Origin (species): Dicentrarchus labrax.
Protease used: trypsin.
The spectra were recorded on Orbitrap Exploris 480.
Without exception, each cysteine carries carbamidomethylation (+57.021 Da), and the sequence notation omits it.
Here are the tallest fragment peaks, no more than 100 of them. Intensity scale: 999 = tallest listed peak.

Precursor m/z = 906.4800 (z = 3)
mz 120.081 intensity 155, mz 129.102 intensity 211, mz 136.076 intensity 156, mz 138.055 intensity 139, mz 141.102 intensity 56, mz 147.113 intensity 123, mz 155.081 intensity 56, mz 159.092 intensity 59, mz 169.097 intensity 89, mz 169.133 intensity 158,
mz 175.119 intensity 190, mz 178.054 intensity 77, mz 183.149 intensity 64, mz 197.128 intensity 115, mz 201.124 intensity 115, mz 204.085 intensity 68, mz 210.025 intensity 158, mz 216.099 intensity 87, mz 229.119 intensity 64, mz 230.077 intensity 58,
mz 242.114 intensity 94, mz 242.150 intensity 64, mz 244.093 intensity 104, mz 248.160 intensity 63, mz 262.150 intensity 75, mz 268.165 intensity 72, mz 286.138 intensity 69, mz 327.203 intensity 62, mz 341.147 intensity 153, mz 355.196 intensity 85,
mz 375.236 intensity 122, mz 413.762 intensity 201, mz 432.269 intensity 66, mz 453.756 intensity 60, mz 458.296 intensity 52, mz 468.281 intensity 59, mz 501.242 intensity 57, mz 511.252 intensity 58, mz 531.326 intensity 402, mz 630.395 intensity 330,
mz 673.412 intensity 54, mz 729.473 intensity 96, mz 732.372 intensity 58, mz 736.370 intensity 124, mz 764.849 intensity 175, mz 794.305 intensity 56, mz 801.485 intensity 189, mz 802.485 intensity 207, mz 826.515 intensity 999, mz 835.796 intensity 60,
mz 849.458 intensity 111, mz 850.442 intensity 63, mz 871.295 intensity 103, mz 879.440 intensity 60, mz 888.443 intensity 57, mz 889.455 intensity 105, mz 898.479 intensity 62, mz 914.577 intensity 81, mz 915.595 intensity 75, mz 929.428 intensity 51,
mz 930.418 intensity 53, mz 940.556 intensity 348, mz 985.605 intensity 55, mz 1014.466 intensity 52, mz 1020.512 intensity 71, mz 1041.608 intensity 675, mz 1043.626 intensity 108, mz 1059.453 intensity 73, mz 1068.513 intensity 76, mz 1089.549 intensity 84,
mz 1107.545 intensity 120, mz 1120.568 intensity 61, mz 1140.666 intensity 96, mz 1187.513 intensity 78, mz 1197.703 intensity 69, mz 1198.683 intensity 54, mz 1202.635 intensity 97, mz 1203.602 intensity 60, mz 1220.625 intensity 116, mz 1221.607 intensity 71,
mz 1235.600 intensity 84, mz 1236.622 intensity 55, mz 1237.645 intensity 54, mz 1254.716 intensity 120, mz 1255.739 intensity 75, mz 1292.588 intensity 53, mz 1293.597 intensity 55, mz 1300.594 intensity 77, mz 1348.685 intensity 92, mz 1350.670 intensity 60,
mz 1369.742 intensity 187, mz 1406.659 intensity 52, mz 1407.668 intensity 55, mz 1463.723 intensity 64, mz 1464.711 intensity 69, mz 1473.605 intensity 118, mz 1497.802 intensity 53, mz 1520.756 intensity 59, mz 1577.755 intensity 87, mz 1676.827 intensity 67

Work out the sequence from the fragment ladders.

The precursor appears at m/z 906.4800 with charge 3+; its neutral mass is 2716.418 Da.

y fragments, read from the C-terminus, starting with one water and one proton (19.018):
y1 175.119: +156.101 = R
y2 262.150: +87.031 = S
y3 375.236: +113.086 = L/I
y ion 531.326: +156.090 = possibly R, or G + V (order not shown)
y ion 630.395: +99.069 = V
y ion 729.473: +99.078 = V
y ion 826.515: +97.042 = P
y ion 940.556: +114.041 = N
y ion 1041.608: +101.052 = T
y ion 1140.666: +99.058 = V
y ion 1197.703: +57.037 = G
y ion 1254.716: +57.013 = G
y ion 1369.742: +115.026 = D
y ion 1497.802: +128.060 = Q
How far from the last y ion to MH+? 1219.62 = a gap that this step does not resolve

The b-ion series, read from the N-terminus, with a start of 1.007 (one proton):
b2 229.119: +228.112 = possibly D + L/I, or E + V, or M + P (order not shown)
b3 286.138: +57.019 = G
b ion 736.370: +450.232 = a gap that this step does not resolve
b ion 849.458: +113.088 = L/I
b ion 1020.512: +171.054 = possibly G + N (order not shown)
b ion 1107.545: +87.033 = S
b ion 1220.625: +113.080 = L/I
b ion 1348.685: +128.060 = Q
b ion 1463.723: +115.038 = D
b ion 1520.756: +57.033 = G
b ion 1676.827: +156.071 = possibly G + V (order not shown)

Partial sequence: [228.112 Da]G[450.232 Da]L[171.054 Da]SLQDGGVTNPVV[156.090 Da]LSR. L is written for L/I.

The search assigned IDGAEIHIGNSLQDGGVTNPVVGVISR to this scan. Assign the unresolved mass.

ID accounts for the 228.112 gap (calc. 228.111).
AEIH accounts for the 450.232 gap (calc. 450.223).
GN accounts for the 171.054 gap (calc. 171.064).
GV accounts for the 156.090 gap (calc. 156.090).
Whole peptide: calculated 2716.414 Da, measured 2716.418.

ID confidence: confident
Labelled peaks: y8 (826.52), y10 (1041.61), y5 (531.33), y9 (940.56), y6 (630.40), y8(2+) (413.76), y1 (175.12), y14 (1369.74), internal PV-28 (169.13), b7 (736.37), y3 (375.24), b11 (1107.55), y13 (1254.72), b12 (1220.63), internal PV (197.13), a2 (201.12), b8 (849.46), b18(2+) (889.46), internal QD (244.09), b12-18 (1202.64), y11 (1140.67), y7 (729.47), b13 (1348.69), b16 (1577.76), internal TN (216.10), b11-18 (1089.55), y2 (262.15), b10 (1020.51), y12 (1197.70), b3 (286.14), b17 (1676.83), b2 (229.12), internal LQ (242.15), b14 (1463.72), b12-17 (1203.60), b15 (1520.76), internal DGG (230.08), b14(2+) (732.37), y15 (1497.80)